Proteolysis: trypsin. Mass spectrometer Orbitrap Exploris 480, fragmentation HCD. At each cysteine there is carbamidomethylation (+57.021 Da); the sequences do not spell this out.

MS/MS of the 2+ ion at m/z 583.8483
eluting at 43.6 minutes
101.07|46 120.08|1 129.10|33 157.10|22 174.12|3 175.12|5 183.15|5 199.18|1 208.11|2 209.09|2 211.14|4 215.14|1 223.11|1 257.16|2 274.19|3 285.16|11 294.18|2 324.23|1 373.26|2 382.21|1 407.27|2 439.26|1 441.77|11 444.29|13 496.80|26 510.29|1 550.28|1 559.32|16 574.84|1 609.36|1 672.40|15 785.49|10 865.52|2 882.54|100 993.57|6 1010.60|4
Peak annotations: y1 +R (175.12), y2 +V (274.19), y3 +V (373.26), y4 +A (444.29), y5 +D (559.32), y6 +L (672.40), y7 +L (785.49), y8 +P (882.54), y8^2 (441.77), y9 +Q (1010.60), b2 +GV (157.10), b3 +Q (285.16), b4 +P (382.21), y8-17 (865.52), y9-17 (993.57), y9-18^2 (496.80), a2 (129.10), a3 (257.16), precursor-18^2 (574.84), internal PL-28 (183.15), internal PL (211.14), internal PLL (324.23), internal PLLD (439.26), internal PLLDA (510.29), internal PLLDAV (609.36), immonium Q (101.07)
Likeliest peptide: GVQPLLDAVVR, 0.99
Calculated monoisotopic mass: 1165.6819 Da | Error: +0.1 ppm | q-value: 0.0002 | Source protein: Elongation factor G (fusA, A0AB37XEK8) | Organism: Streptomyces albidoflavus